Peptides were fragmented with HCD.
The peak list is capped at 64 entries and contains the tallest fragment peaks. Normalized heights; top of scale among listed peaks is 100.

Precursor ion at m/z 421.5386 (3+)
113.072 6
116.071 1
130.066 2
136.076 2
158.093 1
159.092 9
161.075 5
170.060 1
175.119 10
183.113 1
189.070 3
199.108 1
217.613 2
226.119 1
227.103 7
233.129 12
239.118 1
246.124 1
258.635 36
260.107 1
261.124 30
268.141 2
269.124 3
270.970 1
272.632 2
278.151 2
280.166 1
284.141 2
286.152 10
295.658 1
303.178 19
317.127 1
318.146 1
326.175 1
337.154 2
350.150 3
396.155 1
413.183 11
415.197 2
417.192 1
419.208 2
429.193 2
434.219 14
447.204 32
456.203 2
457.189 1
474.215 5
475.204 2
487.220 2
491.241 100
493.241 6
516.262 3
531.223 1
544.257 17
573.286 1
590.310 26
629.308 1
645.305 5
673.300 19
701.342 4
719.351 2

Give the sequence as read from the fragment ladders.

The 3+ precursor ion, m/z 421.5386, has neutral mass 1261.594 Da.

Series: y; read from: C-terminus; start: water plus a proton (19.018):
y1 175.119: +156.101 = R
y2 303.178: +128.059 = Q
y3 434.219: +131.041 = M
y4 491.241: +57.022 = G
y5 590.310: +99.069 = V
y6 719.351: +129.041 = E
Delta (MH+ - last y): 543.25 = an unassigned stretch

b-ion series, N-terminus onward, starting at 1.007 (a proton):
b2 261.124: +260.117 = possibly L/I + M(+15.99), or P + Y (order not shown)
b3 447.204: +186.080 = W
b4 544.257: +97.053 = P
b5 673.300: +129.043 = E

These singly charged ions give only part of the sequence: <260.117>WPEVGMQR.

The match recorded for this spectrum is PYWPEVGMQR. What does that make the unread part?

PY accounts for the 260.117 gap (calc. 260.116).
Whole peptide: calculated 1261.591 Da, measured 1261.594.

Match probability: 0.99
Fragment assignments: 136.076 Imm-Y | 158.093 y1-17 | 159.092 Imm-W | 161.075 GM-28 internal | 175.119 y1 | 189.070 GM internal | 199.108 PE-28 internal | 217.613 y3^2 | 227.103 PE internal | 233.129 a2 | 246.124 y4^2 | 260.107 MQ internal | 261.124 b2 | 284.141 WP internal | 286.152 y2-17 | 295.658 y5^2 | 303.178 y2 | 317.127 GMQ internal | 350.150 YW internal | 413.183 WPE internal | 417.192 y3-17 | 419.208 a3 | 429.193 b3-18 | 434.219 y3 | 447.204 b3 | 474.215 y4-17 | 491.241 y4 | 516.262 a4 | 544.257 b4 | 573.286 y5-17 | 590.310 y5 | 645.305 a5 | 673.300 b5 | 701.342 y6-18 | 719.351 y6